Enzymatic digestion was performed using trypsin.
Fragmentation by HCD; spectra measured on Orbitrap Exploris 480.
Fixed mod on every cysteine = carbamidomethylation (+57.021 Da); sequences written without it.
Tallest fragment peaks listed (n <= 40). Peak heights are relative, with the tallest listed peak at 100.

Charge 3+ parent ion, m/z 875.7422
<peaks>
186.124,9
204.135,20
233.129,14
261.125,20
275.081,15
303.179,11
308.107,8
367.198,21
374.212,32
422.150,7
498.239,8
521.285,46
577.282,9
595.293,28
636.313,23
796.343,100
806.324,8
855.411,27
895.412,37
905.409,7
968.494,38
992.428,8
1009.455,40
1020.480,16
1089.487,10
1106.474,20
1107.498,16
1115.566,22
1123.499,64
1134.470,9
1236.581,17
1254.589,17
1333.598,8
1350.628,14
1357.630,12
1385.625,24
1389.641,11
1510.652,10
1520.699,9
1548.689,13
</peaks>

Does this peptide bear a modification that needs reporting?
None to report.

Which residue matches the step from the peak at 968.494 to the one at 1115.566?
Gap 147.072: phenylalanine (F), residue mass 147.068.

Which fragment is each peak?
- 303.18: y2
- 374.21: y3
- 521.29: y4
- 636.31: y5
- 796.34: y6
- 895.41: y7
- 1009.46: y8
- 1123.50: y9
- 1236.58: y10
- 1350.63: y11
- 1510.65: y12
- 595.29: b5
- 855.41: b7
- 968.49: b8
- 1115.57: b9
- 1389.64: b11
- 992.43: y8-NH3
- 1106.47: y9-NH3
- 1333.60: y11-NH3
- 577.28: b5-H2O
- 233.13: int(PY-CO)
- 261.13: int(PY)
- 275.08: int(CN)
- 308.11: int(FC)
- 422.15: int(FCN)

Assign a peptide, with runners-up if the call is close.
KFSTMPYLFCNLNNVCDFAQR
Match probability: 0.99

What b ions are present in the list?
b5, b7, b8, b9 and b11.

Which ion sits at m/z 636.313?
m/z 636.313 corresponds to y5, i.e. the last 5 residues (DFAQR), charge 1+.

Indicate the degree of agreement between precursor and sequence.
m/z calculated: 875.7398. Resulting error: +2.8 ppm.